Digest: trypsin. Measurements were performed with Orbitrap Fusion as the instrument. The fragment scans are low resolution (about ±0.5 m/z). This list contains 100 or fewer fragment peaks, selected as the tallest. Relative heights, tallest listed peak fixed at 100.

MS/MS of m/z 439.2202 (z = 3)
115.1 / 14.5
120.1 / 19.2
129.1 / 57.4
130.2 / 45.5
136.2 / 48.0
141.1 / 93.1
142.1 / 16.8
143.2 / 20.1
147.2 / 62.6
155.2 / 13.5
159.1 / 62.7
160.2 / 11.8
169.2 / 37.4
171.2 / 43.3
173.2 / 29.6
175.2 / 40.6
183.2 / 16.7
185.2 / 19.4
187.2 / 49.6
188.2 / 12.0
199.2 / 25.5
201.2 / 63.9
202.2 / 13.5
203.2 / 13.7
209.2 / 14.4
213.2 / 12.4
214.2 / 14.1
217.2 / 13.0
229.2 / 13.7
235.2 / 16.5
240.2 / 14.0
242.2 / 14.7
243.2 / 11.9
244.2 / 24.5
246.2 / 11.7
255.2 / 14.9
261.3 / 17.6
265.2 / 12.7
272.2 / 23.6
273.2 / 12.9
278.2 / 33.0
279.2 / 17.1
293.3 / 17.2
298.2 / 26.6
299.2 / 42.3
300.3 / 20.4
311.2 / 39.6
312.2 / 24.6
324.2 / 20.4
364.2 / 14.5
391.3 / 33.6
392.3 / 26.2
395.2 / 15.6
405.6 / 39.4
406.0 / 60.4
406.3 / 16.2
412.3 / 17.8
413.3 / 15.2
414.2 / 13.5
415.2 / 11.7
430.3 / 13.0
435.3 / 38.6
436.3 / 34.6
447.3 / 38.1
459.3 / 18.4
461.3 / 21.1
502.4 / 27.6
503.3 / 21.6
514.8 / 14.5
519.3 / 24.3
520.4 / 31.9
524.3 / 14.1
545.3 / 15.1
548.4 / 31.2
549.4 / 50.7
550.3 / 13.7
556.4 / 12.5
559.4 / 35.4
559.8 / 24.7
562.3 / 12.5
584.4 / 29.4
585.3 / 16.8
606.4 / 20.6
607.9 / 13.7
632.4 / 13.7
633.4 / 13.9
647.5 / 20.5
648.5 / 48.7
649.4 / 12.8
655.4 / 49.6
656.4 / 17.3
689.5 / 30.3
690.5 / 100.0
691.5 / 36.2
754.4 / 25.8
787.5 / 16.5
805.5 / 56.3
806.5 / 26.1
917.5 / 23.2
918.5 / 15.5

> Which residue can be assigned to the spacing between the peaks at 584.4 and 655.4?
Taking the difference yields 71.0, in agreement with alanine (A), residue mass 71.0.

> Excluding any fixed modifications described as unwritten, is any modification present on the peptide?
Negative.

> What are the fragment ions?
- 147.2: y1
- 261.3: y2
- 447.3: y3
- 584.4: y4
- 655.4: y5
- 754.4: y6
- 917.5: y7
- 459.3: y7(2+)
- 559.4: y9(2+)
- 607.9: y10(2+)
- 406.0: y10(3+)
- 199.2: b2
- 562.3: b5
- 435.3: b8(2+)
- 129.1: y1-H2O
- 171.2: a2
- 242.2: a3
- 136.2: immonium Y
- 159.1: immonium W
- 656.4: y5 13C
- 918.5: y7 13C

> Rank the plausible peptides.
#1 TPAEYVAHWNK, probability 0.99

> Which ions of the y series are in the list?
y1, y2, y3, y4, y5, y6, y7, y9 and y10.

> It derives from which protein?
Methionine--tRNA ligase (metG, A9A2E8), residues 67 to 77.

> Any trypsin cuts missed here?
Zero missed sites.

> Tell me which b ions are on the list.
b2, b5 and b8.